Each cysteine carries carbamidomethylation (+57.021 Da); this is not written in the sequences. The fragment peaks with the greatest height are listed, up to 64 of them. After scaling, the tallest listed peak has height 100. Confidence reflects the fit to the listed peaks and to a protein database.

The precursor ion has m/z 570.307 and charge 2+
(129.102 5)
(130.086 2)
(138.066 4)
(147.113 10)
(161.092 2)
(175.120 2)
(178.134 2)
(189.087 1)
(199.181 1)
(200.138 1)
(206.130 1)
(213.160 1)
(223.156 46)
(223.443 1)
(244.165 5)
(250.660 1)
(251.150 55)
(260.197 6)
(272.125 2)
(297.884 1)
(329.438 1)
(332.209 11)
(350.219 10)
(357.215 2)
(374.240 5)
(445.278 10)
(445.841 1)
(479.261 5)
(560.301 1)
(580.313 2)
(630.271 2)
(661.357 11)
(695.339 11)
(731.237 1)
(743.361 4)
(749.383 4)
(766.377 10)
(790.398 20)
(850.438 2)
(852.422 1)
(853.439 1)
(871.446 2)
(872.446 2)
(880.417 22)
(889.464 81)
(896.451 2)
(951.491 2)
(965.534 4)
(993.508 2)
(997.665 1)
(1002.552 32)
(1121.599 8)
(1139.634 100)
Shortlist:
1. HLVETDANLK	99%
From protein: Histone PARylation factor 1 (LOC113508537, A0A7E5X2L5)
Residues: 310-319
Taxon: Trichoplusia ni
Interpreted peaks:
| m/z | ion |
|---|---|
| 129.10 | y1-H2O |
| 130.09 | y1-NH3 |
| 147.11 | y1 |
| 213.16 | LV internal |
| 223.16 | a2 |
| 251.15 | b2 |
| 260.20 | y2 |
| 332.21 | b3-H2O |
| 350.22 | b3 |
| 357.22 | y3-NH3 |
| 374.24 | y3 |
| 445.28 | y4 |
| 479.26 | b4 |
| 560.30 | y5 |
| 580.31 | b5 |
| 661.36 | y6 |
| 695.34 | b6 |
| 766.38 | b7 |
| 790.40 | y7 |
| 852.42 | a8 |
| 871.45 | y8-H2O |
| 872.45 | y8-NH3 |
| 880.42 | b8 |
| 889.46 | y8 |
| 993.51 | b9 |
| 1002.55 | y9 |

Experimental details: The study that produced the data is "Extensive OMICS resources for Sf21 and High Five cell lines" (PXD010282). The study covers Spodoptera frugiperda and Trichoplusia ni. Recorded for this sample: strain: High Five; material: cells; extract: tryptic peptides, high pH reversed-phase prefractionated; method: MaxQuant Andromeda peak list, HCD FTMS. Proteins were proteolysed with trypsin. The software merged each recognised isotope cluster into one peak at charge 1.